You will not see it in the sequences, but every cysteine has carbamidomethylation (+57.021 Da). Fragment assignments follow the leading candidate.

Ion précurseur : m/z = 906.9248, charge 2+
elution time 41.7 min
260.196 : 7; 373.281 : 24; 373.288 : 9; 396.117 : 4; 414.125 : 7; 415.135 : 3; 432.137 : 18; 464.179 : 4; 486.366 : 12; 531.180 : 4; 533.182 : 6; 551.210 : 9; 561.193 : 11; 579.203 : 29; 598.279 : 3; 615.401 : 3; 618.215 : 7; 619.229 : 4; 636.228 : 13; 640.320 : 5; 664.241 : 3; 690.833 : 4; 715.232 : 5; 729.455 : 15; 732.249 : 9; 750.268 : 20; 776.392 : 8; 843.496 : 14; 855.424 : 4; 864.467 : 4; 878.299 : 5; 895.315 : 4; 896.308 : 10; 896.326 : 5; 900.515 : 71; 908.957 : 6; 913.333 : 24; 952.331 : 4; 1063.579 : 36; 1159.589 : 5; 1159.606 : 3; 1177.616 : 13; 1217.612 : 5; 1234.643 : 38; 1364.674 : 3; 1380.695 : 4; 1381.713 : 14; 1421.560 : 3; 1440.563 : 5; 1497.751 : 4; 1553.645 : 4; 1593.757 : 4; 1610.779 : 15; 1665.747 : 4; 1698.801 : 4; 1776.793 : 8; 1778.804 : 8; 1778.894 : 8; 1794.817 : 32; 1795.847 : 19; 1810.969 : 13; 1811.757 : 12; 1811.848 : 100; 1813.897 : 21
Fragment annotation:
m/z 260.196: y2
m/z 373.281: y3
m/z 486.366: y4
m/z 615.401: y5
m/z 729.455: y6
m/z 843.496: y7
m/z 900.515: y8
m/z 1063.579: y9
m/z 1177.616: y10
m/z 1234.643: y11
m/z 1381.713: y12
m/z 1610.779: y15
m/z 432.137: b5
m/z 579.203: b6
m/z 636.228: b7
m/z 750.268: b8
m/z 913.333: b9
m/z 1440.563: b14
m/z 1553.645: b15
m/z 1159.606: y10-H2O
m/z 1217.612: y11-NH3
m/z 1364.674: y12-NH3
m/z 1593.757: y15-NH3
m/z 414.125: b5-H2O
m/z 561.193: b6-H2O
m/z 618.215: b7-H2O
m/z 732.249: b8-H2O
m/z 895.315: b9-H2O
m/z 896.308: b9-NH3
m/z 952.331: b10-H2O
m/z 551.210: a6
m/z 896.326: b9-H2O iso1
Ranking:
1. DSGGDFGNYGNNEILIK	very strong
Formula: C78H117N21O29
Mass error: +1.3 ppm
Intensity explained: 58%
Backbone bonds with an ion: 12 of 16
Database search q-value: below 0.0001
Precursor neutral mass: 1811.835 Da

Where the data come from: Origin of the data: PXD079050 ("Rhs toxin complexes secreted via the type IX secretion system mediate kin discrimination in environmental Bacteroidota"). Sample species: Chryseobacterium nematophagum. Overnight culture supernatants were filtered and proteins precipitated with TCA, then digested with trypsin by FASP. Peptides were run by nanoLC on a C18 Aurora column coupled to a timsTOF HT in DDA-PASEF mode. Conditions of this sample: material: culture supernatant (secreted proteins); genotype: wild type; time: overnight culture; extract: TCA precipitation. The proteins were cleaved with trypsin. MS/MS acquired on timsTOF HT.